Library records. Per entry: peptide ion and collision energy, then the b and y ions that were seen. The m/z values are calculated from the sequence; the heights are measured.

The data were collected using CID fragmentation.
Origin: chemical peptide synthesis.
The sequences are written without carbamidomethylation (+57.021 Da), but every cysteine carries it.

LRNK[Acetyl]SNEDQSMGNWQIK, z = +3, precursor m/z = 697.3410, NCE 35
260.197:10 y2
270.192:3 b2
287.671:1 y4++
344.692:1 y5++
373.203:2 y6++
384.235:1 b3
388.255:7 y3
438.723:7 y7++
442.733:9 b7++
482.239:6 y8++
500.246:22 b8++
546.269:8 y9++
554.341:9 b4
564.276:38 b9++
574.335:21 y4
603.782:5 y10++
607.792:26 b10++
641.373:14 b5
668.304:16 y11++
673.312:64 b11++
688.378:61 y5
701.823:1 b12++
725.325:3 y12++
745.399:100 y6
755.416:8 b6
758.844:18 b13++
768.841:5 y13++
851.884:53 b14++
853.894:2 y14++
876.440:44 y7
884.458:14 b7
910.915:7 y15++
915.913:40 b15++
963.472:82 y8
972.455:78 b16++
988.966:1 y16++
999.485:13 b8
1091.530:7 y9
1127.544:7 b9
1206.557:5 y10
1214.576:5 b10
1345.616:1 b11

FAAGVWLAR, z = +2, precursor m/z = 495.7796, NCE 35
175.119:6 y1
219.113:57 b2
246.156:10 y2
290.150:12 b3
347.171:6 b4
359.240:13 y3
386.727:11 y7++
422.245:1 y8++
446.240:58 b5
545.319:100 y4
632.319:9 b6
644.388:12 y5
701.409:34 y6
745.403:13 b7
772.446:85 y7
816.440:4 b8
843.484:5 y8

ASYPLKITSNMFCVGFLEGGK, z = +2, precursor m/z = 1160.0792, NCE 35
390.198:5 y4
419.193:1 b4
503.282:9 y5
532.277:3 b5
650.351:6 y6
660.372:3 b6
707.372:36 y7
773.456:23 b7
806.441:13 y8
830.397:2 y15++
874.503:11 b8
894.445:15 y16++
950.987:2 y17++
961.535:5 b9
965.484:1 b17++
966.471:25 y9
999.513:100 y18++
1030.005:3 b18++
1058.516:3 b19++
1075.578:7 b10
1081.045:29 y19++
1087.026:3 b20++
1113.540:23 y10
1124.561:4 y20++
1206.619:7 b11
1244.580:17 y11
1353.687:9 b12
1358.623:17 y12
1445.655:33 y13
1513.718:6 b13
1546.703:83 y14
1612.786:19 b14
1659.787:50 y15
1669.808:4 b15
1787.882:8 y16
1816.876:7 b16
1900.966:2 y17
1929.960:6 b17
1998.019:2 y18

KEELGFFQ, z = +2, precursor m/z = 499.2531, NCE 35
147.076:16 y1
258.145:7 b2
294.145:97 y2
352.684:8 b6++
387.187:15 b3
426.219:9 b7++
441.213:12 y3
557.293:15 b5
611.319:19 y5
704.361:100 b6
740.361:6 y6
851.430:84 b7
869.404:3 y7

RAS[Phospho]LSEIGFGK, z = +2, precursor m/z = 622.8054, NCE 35
204.134:27 y2
228.146:44 b2
261.158:12 y5++
298.134:10 b5++
325.679:2 y6++
351.203:21 y3
362.655:30 b6++
369.195:1 y7++
395.144:3 b3
408.224:83 y4
419.197:1 b7++
447.708:21 b8++
508.228:12 b4
509.236:13 y9++
521.308:100 y5
544.755:6 y10++
549.753:10 b10++
595.260:26 b5
650.351:16 y6
724.303:37 b6
737.383:51 y7
837.387:39 b7
850.467:78 y8
894.408:20 b8
1017.465:42 y9
1041.476:36 b9
1088.502:4 y10
1098.498:13 b10

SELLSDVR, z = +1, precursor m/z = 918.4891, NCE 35
274.187:69 y2
330.166:10 b3
389.214:3 y3
443.250:9 b4
476.246:2 y4
530.282:4 b5
589.330:1 y5
645.309:3 b6
702.414:100 y6
744.377:6 b7

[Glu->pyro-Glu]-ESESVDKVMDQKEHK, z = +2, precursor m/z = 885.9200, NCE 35
284.172:10 y2
328.114:4 b3
379.172:4 b7++
413.214:6 y3
415.146:7 b4
507.755:3 y8++
514.214:5 b5
541.309:11 y4
571.803:37 y9++
615.769:2 b11++
629.241:14 b6
669.368:58 y5
678.851:3 y11++
679.816:3 b12++
722.367:29 y12++
744.338:4 b13++
757.336:5 b7
784.395:21 y6
786.888:3 y13++
812.867:97 b14++
830.404:1 y14++
856.405:36 b8
915.435:43 y7
987.445:11 b9
1014.504:32 y8
1102.472:100 b10
1142.599:18 y9
1230.531:2 b11
1257.626:15 y10
1356.694:1 y11
1358.626:11 b12
1487.668:17 b13
1624.727:1 b14

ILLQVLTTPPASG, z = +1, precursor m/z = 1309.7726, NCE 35
428.214:47 y5
529.262:3 y6
567.386:7 b5
630.309:5 y7
680.471:17 b6
743.393:7 y8
781.518:10 b7
882.566:100 b8
970.520:7 y10
979.619:3 b9
1083.604:3 y11
1147.708:15 b11
1234.741:80 b12

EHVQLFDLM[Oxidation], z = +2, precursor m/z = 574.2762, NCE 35
166.053:17 y1
267.109:3 b2
279.137:30 y2
366.177:7 b3
394.164:69 y3
435.211:1 b7++
491.753:6 b8++
494.236:21 b4
541.233:45 y4
607.320:44 b5
654.317:22 y5
754.388:100 b6
782.375:4 y6
869.415:33 b7
881.444:2 y7
982.499:82 b8

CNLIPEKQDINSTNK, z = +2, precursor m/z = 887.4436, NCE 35
275.081:8 b2
388.165:41 b3
501.249:8 b4
563.278:3 y5
598.302:3 b5
637.323:3 y11++
676.362:10 y6
693.865:5 y12++
706.846:1 b12++
750.407:2 y13++
791.389:3 y7
807.428:3 y14++
855.439:15 b7
919.448:4 y8
983.498:1 b8
1047.543:4 y9
1098.525:7 b9
1176.585:3 y10
1211.609:2 b10
1273.638:100 y11
1386.722:4 y12

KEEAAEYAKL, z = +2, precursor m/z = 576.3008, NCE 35
258.145:4 b2
260.197:16 y2
312.174:2 y5++
329.656:2 b6++
331.234:7 y3
383.211:2 y7++
387.187:4 b3
458.225:5 b4
494.297:22 y4
512.253:3 y9++
529.262:8 b5
623.340:10 y5
658.304:21 b6
694.377:11 y6
765.414:14 y7
821.368:23 b7
892.405:100 b8
894.457:28 y8
1020.500:9 b9
1023.499:44 y9

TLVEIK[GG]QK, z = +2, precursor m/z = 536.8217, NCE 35
215.139:44 b2
275.171:6 y2
314.207:16 b3
315.700:4 y4++
380.222:3 y5++
399.740:1 b6++
429.756:72 y6++
443.250:16 b4
463.769:6 b7++
486.298:18 y7++
517.309:48 y3
556.334:9 b5
630.393:33 y4
759.436:67 y5
798.472:11 b6
858.504:100 y6
926.531:10 b7

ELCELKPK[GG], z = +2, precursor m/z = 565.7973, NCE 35
243.134:4 b2
261.156:6 y1
300.197:1 y4++
358.208:100 y2
387.197:5 b6++
403.165:15 b3
435.723:4 b7++
444.734:75 y6++
486.303:86 y3
501.276:7 y7++
532.207:11 b4
599.388:42 y4
645.291:28 b5
728.430:33 y5
773.386:11 b6
870.439:1 b7
888.461:16 y6

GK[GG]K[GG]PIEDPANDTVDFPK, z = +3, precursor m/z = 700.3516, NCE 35
244.166:5 y2
271.656:1 b3++
300.167:5 b2
376.724:3 b5++
391.234:15 y3
441.246:6 b6++
468.227:2 y8++
498.759:23 b7++
503.746:1 y9++
506.261:6 y4
542.305:31 b3
547.285:10 b8++
552.272:100 y10++
582.804:32 b9++
605.329:6 y5
609.786:22 y11++
639.357:1 b4
639.826:17 b10++
674.307:11 y12++
706.377:5 y6
730.849:3 y13++
747.863:9 b12++
752.441:14 b5
779.375:28 y14++
797.397:10 b13++
821.404:16 y7
854.910:16 b14++
881.484:13 b6
900.444:27 y15++
928.445:23 b15++
935.447:23 y8
976.971:1 b16++
996.511:36 b7
1006.484:8 y9
1103.537:17 y10
1164.601:1 b9
1218.564:4 y11
1347.606:1 y12